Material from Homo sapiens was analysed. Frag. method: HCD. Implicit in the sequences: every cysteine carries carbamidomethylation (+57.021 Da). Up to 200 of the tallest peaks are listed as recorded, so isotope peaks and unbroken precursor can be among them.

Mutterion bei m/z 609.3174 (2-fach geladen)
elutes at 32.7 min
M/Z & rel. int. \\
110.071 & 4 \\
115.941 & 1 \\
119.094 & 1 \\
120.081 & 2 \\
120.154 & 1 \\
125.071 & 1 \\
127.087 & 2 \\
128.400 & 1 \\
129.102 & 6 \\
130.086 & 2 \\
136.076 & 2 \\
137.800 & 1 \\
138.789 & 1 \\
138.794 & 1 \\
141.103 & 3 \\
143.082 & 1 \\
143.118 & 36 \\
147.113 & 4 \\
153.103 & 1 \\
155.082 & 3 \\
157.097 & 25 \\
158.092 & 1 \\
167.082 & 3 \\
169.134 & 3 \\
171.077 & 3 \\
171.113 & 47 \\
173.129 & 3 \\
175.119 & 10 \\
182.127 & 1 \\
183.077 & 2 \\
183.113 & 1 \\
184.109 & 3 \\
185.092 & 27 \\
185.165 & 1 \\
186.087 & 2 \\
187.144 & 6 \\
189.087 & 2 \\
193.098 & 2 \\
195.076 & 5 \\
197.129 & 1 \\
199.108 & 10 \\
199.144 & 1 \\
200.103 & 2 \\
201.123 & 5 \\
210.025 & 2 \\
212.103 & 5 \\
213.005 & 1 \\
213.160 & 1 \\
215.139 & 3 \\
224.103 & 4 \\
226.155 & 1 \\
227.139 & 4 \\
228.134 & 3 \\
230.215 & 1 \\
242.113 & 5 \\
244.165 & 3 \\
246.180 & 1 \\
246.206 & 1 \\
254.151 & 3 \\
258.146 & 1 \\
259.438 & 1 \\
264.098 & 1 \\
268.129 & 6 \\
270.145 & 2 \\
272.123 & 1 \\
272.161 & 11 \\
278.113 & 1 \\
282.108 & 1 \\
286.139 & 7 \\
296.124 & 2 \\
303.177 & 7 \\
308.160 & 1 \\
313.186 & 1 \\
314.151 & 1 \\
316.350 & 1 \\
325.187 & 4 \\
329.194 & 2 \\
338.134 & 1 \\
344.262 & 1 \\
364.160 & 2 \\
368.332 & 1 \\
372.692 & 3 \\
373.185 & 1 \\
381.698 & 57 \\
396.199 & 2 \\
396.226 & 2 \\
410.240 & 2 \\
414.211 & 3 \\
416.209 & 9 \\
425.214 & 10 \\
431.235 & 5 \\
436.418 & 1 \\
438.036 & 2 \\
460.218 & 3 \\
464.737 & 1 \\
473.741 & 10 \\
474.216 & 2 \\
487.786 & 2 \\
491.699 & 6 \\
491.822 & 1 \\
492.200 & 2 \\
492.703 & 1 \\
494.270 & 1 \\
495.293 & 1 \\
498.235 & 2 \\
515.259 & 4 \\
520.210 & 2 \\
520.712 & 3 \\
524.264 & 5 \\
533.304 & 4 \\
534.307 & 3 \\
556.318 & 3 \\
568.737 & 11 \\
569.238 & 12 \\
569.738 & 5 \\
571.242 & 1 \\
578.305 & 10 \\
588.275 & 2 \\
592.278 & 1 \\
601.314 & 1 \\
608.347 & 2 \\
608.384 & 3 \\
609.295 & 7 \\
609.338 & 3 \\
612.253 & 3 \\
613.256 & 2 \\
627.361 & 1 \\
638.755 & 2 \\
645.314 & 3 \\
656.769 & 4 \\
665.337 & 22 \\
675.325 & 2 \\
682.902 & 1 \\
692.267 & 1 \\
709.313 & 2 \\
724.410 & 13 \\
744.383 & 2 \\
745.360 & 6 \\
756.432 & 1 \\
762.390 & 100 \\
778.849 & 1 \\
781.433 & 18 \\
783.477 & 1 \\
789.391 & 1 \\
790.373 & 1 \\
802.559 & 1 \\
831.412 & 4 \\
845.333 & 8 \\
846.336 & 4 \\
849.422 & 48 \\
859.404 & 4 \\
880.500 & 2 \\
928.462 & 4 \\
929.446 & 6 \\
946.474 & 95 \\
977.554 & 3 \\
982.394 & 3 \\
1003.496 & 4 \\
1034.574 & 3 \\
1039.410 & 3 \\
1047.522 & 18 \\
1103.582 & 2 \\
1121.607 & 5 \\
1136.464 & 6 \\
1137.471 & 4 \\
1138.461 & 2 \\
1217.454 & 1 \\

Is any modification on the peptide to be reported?
No, there is none to report.

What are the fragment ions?
175.119 y1 +R, 303.177 y2 +Q, 431.235 y3 +Q, 578.305 y4 +F, 665.337 y5 +S, 762.390 y6 +P, 381.698 y6++, 849.422 y7 +S, 425.214 y7++, 946.474 y8 +P, 473.741 y8++, 1047.522 y9 +T, 524.264 y9++, 171.113 b2 +AV, 272.161 b3 +T, 158.092 y1-NH3, 414.211 y3-NH3, 744.383 y6-H2O, 745.360 y6-NH3, 372.692 y6-H2O++, 373.185 y6-NH3++, 831.412 y7-H2O, 416.209 y7-H2O++, 928.462 y8-H2O, 929.446 y8-NH3, 464.737 y8-H2O++, 515.259 y9-H2O++, 153.103 b2-H2O, 254.151 b3-H2O, 143.118 a2, 244.165 a3, 157.097 int(PS-CO), 167.082 int(PS-H2O), 173.129 int(VT-CO), 183.113 int(VT-H2O), 185.092 int(PS), 199.108 int(TP), 201.123 int(VT), 268.129 int(TPS-H2O), 272.123 int(SPS), 286.139 int(TPS), 460.218 int(PSFQ), 588.275 int(PSFQQ), 120.081 immonium F

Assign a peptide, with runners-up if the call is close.
AVTPSPSFQQR, almost certain

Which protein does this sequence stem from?
DCC-interacting protein 13-alpha (APPL1, Q9UKG1), residues 397 to 407.

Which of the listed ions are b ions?
b2 and b3.

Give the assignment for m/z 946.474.
Assignment for m/z 946.474: y8, i.e. the last 8 residues (PSPSFQQR), charge 1+.